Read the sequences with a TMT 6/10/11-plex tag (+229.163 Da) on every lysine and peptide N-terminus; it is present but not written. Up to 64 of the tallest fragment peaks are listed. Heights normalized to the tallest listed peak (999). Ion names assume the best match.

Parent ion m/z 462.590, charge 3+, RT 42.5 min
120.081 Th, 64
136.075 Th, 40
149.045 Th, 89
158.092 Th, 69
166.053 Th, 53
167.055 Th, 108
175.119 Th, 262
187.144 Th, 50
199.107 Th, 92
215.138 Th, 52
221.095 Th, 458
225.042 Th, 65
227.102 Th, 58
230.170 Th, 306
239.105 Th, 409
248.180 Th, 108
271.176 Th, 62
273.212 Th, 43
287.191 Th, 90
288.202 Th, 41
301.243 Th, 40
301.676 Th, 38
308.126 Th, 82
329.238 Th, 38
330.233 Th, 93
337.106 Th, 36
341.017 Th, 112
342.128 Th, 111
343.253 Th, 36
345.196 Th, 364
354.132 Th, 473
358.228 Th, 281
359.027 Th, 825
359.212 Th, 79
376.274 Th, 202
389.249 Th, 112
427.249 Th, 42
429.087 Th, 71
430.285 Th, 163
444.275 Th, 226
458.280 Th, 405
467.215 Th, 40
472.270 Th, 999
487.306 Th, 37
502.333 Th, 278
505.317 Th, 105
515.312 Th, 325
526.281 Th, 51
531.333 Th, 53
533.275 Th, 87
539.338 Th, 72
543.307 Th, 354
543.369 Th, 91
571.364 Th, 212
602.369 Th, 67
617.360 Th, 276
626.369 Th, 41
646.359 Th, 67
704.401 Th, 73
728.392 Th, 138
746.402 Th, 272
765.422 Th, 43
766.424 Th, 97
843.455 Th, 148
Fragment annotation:
  175.119 y1 +R
  288.202 y2 +L
  389.249 y3 +T
  502.333 y4 +L
  617.360 y5 +D
  746.402 y6 +E
  843.455 y7 +P
  287.191 b1 +G
  358.228 b2 +A
  472.270 b3 +N
  543.307 b4 +A
  158.092 y1-NH3
  271.176 y2-NH3
  728.392 y6-H2O
  526.281 b4-NH3
  330.233 a2
  444.275 a3
  515.312 a4
  342.128 internal PED
  230.170 intact tag
Assignment: GANAPEDLTLR [firm]
Molecular formula: C56[13C]4H101N16[15N]O20
Explained intensity: 44%
Protein: Trifunctional enzyme subunit alpha, mitochondrial (Mtpalpha, Q9V397)
Observed mass: 1384.748 Da

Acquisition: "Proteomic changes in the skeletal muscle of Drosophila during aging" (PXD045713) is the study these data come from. Origin (species): Drosophila melanogaster. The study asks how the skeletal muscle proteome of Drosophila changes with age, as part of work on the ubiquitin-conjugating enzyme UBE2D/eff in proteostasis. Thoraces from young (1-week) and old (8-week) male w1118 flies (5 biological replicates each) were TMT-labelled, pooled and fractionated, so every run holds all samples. Sample conditions: run type: fraction series; strain: w1118; material: thorax (skeletal muscle), male; mixed conditions: age 1 week and 8 weeks; fraction: 4. Enzyme: trypsin. Measured on Orbitrap Fusion (HCD).